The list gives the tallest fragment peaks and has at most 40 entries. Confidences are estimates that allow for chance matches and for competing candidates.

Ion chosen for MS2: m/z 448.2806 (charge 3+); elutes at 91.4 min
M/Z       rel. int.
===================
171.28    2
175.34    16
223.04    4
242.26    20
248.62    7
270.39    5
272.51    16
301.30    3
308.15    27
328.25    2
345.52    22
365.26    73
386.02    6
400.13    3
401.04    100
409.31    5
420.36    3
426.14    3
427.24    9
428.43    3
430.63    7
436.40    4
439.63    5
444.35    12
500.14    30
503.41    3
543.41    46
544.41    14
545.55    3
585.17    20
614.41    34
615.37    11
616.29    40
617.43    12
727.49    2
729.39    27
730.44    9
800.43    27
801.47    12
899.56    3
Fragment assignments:
y1+: 175.34
y2+: 345.52
y3+: 444.35
y4+: 543.41
y4++: 272.51
y5+: 614.41
y5++: 308.15
y6+: 727.49
b1+: 301.30
b3+: 503.41
b4+: 616.29
b5+: 729.39
b5++: 365.26
b6+: 800.43
b6++: 401.04
b7+: 899.56
b8++: 500.14
b9++: 585.17
y2-NH3+: 328.25
y3-NH3+: 427.24
y3-NH3+ isotope: 428.43
y4+ isotope: 544.41
y5+ isotope: 615.37
b4+ isotope: 617.43
b5+ isotope: 730.44
b6+ isotope: 801.47
Ranking:
1) (tmt)-ADSLLAVVK(ac)R	99%
Modifications: a TMT 6/10/11-plex tag on the N-terminus and acetylation on K9
Formula: C57[13C]4H108N15[15N]O17
Calculated mass: 1341.8183 Da
Precursor mass error: +1.2 ppm
Intensity explained: 88%
Backbone bonds with an ion: 8 of 9
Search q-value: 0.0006
Order not fixed by the main ion series: D2-S3

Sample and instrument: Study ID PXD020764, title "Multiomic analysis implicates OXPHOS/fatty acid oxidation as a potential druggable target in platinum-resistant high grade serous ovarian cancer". The sample was taken from Homo sapiens. Cell lysates digested, acetyl-lysine peptides enriched with an antibody, TMT-10plex labelled with a pooled bridge channel, analysed by LC-MS/MS on an Orbitrap Fusion. Experimental condition: material: cells; health: high grade serous ovarian cancer; extract: acetyl-lysine peptide enrichment (acetylome); multiplexed conditions: cell line pairs (platinum-sensitive and resistant), carboplatin 8 h, 24 h or vehicle, plus bridge channel. Enzymatic digestion was performed using trypsin. Instrument used: Orbitrap Fusion. Fragmentation used: CID. Fragment m/z values are accurate only to about 0.5.